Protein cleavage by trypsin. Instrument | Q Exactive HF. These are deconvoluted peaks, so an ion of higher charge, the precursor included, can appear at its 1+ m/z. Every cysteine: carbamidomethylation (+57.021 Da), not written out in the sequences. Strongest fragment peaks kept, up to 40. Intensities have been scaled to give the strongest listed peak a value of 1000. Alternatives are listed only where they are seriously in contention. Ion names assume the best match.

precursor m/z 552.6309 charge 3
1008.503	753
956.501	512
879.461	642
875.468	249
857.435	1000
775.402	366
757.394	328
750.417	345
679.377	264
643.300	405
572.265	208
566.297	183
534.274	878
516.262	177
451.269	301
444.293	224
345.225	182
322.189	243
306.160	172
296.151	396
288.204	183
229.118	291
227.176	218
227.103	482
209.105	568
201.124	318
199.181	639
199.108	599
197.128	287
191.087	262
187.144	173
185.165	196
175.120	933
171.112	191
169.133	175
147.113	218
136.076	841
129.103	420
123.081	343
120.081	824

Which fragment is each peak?
- y7, 857.435
- y1, 175.120
- a2, 199.181
- y8, 956.501
- y5, 643.300
- int. LAH, 322.189
- b2, 227.176
- y4, 572.265
- y2, 306.160

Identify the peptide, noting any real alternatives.
ILTGDSLVTLAHEMR
Posterior probability: 99%

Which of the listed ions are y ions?
y1, y2, y4, y5, y7 and y8.